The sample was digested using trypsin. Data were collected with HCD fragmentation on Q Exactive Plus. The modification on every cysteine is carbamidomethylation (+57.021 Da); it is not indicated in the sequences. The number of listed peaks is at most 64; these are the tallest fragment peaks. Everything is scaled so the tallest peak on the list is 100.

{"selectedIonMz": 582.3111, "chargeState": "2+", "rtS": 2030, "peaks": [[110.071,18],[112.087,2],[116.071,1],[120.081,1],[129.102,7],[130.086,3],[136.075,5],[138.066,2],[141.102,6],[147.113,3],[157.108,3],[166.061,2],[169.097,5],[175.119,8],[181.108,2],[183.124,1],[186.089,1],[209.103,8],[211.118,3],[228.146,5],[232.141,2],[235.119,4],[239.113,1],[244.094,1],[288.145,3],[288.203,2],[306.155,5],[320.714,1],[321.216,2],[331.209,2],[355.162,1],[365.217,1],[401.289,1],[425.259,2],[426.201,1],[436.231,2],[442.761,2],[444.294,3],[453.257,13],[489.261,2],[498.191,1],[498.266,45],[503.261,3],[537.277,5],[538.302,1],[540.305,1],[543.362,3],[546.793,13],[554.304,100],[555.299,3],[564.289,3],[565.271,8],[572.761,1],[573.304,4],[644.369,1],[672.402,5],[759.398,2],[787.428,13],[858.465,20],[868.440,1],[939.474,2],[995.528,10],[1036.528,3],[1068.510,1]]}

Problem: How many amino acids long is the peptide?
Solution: 11 residues.

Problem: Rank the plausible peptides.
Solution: APHADEVIVGR, 0.99

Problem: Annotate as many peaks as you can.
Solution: 498.266 (y9²⁺), 858.465 (y8), 110.071 (imm H), 546.793 (y10²⁺), 787.428 (y7), 995.528 (y9), 209.103 (internal HA), 175.119 (y1), 141.102 (a2), 306.155 (b3), 169.097 (b2), 672.402 (y6), 573.304 (parent-H2O²⁺), 235.119 (internal PH), 288.145 (b3-H2O), 157.108 (y1-H2O), 444.294 (y4), 543.362 (y5), 112.087 (imm R-NH3), 181.108 (internal HA-CO), 489.261 (y9-H2O²⁺), 232.141 (y2), 331.209 (y3)